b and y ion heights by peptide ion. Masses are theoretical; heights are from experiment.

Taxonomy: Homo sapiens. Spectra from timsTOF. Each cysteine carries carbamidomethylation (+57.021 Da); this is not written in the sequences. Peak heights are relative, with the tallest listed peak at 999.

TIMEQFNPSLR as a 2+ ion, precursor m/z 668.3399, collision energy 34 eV
375.235[592] y3+
472.288[477] y4+
475.222[858] b4+
586.331[955] y5+
603.281[752] b5+
733.399[760] y6+
750.349[195] b6+
861.458[999] y7+
990.500[274] y8+
1121.541[371] y9+

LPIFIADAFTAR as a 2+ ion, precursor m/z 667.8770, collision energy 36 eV
471.297[248] b4+
565.309[636] y5+
680.336[603] y6+
751.373[784] y7+
864.457[272] y8+
1011.526[999] y9+
1124.610[396] y10+

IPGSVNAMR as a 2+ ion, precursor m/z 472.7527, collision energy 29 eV
355.198[264] b4+
377.197[500] y3+
491.239[222] y4+
590.308[513] y5+
677.340[578] y6+
734.361[999] y7+
831.414[634] y8+

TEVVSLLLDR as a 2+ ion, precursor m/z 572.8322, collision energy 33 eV
231.098[323] b2+
290.146[542] y2+
330.166[719] b3+
403.230[408] y3+
429.234[810] b4+
516.314[926] y4+
629.398[329] y5+
716.430[810] y6+
815.499[999] y7+
914.567[360] y8+
1043.609[390] y9+

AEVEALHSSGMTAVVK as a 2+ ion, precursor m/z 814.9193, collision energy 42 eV
345.250[493] y3+
416.287[999] y4+
500.235[789] b5+
613.319[333] b6+
750.378[592] b7+
792.428[358] y8+
837.410[469] b8+
879.460[999] y9+
1016.519[814] y10+
1129.603[579] y11+
1200.641[271] y12+
1284.589[481] b13+

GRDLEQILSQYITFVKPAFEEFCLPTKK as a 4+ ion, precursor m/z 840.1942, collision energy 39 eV
406.717[855] b7++
463.259[528] b8++
473.308[720] y4+
506.775[384] b9++
576.292[884] y9++
586.392[547] y5+
652.336[519] b11++
699.342[634] b6+
746.423[634] y6+
759.402[663] b13++
812.426[999] b7+
893.491[596] y7+
925.510[903] b8+
971.511[605] y16++
1012.542[557] b9+
1022.534[461] y8+
1028.053[739] y17++
1030.562[557] b18++
1109.584[788] y18++
1173.614[634] y19++
1466.735[106] y12+

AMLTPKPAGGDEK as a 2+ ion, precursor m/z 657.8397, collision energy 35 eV
276.155[999] y2+
316.169[771] b3+
448.204[793] y4+
673.315[847] y7+
898.463[402] y9+
1112.595[684] y11+
1168.567[554] b12+

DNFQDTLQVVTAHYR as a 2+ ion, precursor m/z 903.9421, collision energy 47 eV
377.146[269] b3+
475.241[408] y3+
505.204[370] b4+
546.278[370] y4+
620.231[485] b5+
647.326[346] y5+
721.279[264] b6+
746.394[408] y6+
834.363[999] b7+
845.463[240] y7+
973.521[615] y8+
1086.605[96] y9+
1160.558[120] b10+
1187.653[327] y10+
1302.680[101] y11+
1430.739[274] y12+

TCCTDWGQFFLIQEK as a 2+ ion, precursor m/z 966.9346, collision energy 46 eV
262.086[612] b2+
276.155[406] y2+
404.214[580] y3+
422.116[999] b3+
517.298[606] y4+
523.164[322] b4+
630.382[387] y5+
638.191[297] b5+
777.451[780] y6+
824.270[168] b6+
881.292[174] b7+
924.519[606] y7+
1009.350[528] b8+
1052.578[561] y8+
1109.599[400] y9+
1156.419[316] b9+
1295.678[496] y10+
1303.487[509] b10+
1529.655[271] b12+